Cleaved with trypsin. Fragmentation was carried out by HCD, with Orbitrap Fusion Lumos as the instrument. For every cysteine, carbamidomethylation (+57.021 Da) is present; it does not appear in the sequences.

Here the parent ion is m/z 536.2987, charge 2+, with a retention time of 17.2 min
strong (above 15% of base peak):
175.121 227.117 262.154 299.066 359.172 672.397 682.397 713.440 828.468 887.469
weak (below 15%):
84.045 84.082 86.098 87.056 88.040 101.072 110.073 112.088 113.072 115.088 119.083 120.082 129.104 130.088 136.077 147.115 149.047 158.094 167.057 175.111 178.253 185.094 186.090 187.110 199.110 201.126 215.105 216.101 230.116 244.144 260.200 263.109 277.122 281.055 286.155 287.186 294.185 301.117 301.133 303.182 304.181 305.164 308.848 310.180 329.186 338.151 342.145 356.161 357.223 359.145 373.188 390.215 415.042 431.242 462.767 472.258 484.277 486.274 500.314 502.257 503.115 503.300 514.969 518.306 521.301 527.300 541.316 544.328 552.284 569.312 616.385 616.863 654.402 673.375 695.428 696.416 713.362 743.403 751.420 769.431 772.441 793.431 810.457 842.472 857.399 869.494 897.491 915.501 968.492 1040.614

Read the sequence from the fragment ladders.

The neutral mass of the precursor (m/z 536.2987, 2+) is 1070.583 Da.

Reading from the C-terminal end, the y series starts at water plus a proton (19.018):
y1 175.121: +156.103 = R
y2 303.182: +128.061 = Q
y3 390.215: +87.033 = S
y4 503.300: +113.085 = L/I
y5 616.385: +113.085 = L/I
y6 713.440: +97.055 = P
y7 828.468: +115.028 = D
From the final y ion to the full peptide (MH+): 243.12 = a gap that fits D + K, or R + S (order open)

From the N-terminus, the b series, with one proton (1.007) as its origin:
b2 244.144: +243.137 = a gap that fits D + K, or R + S (order open)
b3 359.172: +115.028 = D
b5 569.312: +210.140 = a gap that fits L/I + P (order open)
b6 682.397: +113.085 = L/I
b7 769.431: +87.034 = S
b8 897.491: +128.060 = Q
Interval from the last b ion to the full peptide (MH+ less H2O): 156.09 = R

These singly charged ions give only part of the sequence: {243.137}DPLLSQR. Read L as L or I.

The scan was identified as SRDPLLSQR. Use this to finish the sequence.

243.137 Da is SR, whose residues add up to 243.133.
Peptide mass: 1070.583 Da (calculated).

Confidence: high
Fragment annotation: 175.121 (y1 +R), 303.182 (y2 +Q), 390.215 (y3 +S), 503.300 (y4 +L), 616.385 (y5 +L), 713.440 (y6 +P), 357.223 (y6²⁺), 828.468 (y7 +D), 244.144 (b2 +SR), 359.172 (b3 +D), 569.312 (b5 +PL), 682.397 (b6 +L), 769.431 (b7 +S), 897.491 (b8 +Q), 158.094 (y1-NH3), 286.155 (y2-NH3), 373.188 (y3-NH3), 486.274 (y4-NH3), 695.428 (y6-H2O), 696.416 (y6-NH3), 810.457 (y7-H2O), 484.277 (y8-NH3²⁺), 227.117 (b2-NH3), 342.145 (b3-NH3), 552.284 (b5-NH3), 751.420 (b7-H2O), 541.316 (a5), 654.402 (a6), 869.494 (a8), 527.300 (parent-H2O²⁺), 201.126 (int LS), 216.101 (int SQ), 329.186 (int LSQ), 84.045 (imm(Q-NH3)), 86.098 (imm(L/I)), 88.040 (imm(D)), 101.072 (imm(Q)), 112.088 (imm(R-NH3))